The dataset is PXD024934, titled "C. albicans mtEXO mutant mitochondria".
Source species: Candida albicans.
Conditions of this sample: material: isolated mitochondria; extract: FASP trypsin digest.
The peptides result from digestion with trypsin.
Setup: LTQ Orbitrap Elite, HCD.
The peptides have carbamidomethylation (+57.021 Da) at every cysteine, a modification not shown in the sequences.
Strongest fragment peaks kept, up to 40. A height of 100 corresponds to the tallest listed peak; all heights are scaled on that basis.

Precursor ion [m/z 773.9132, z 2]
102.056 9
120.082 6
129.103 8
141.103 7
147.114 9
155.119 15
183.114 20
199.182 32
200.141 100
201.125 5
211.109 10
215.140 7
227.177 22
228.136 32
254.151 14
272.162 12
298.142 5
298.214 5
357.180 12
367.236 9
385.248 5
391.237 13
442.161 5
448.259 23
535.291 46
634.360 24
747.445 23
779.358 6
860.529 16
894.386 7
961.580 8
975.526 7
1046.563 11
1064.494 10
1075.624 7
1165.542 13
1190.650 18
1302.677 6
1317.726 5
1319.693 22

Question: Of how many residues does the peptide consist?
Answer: A total of 14 residues.

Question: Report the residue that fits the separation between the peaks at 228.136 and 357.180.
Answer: It works out to 129.044, which fits glutamate (E) (residue mass 129.043).

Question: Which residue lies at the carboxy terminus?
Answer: K, that is, lysine.

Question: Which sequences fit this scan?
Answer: NLEDNTLLVSGPFK
Confidence in the match: 0.99
Not ruled out: nothing close

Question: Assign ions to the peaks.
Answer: a2 = 200.141; y5 = 535.291; b2 = 228.136; int. LL-CO = 199.182; y6 = 634.360; y7 = 747.445; y4 = 448.259; int. LL = 227.177; y12 = 1319.693; y11 = 1190.650; y8 = 860.529; y3 = 391.237; b3 = 357.180; b2-NH3 = 211.109; imm E = 102.056; y1 = 147.114; y9 = 961.580; y1-H2O = 129.103; y10 = 1075.624; int. TL = 215.140; imm F = 120.082; y12-NH3 = 1302.677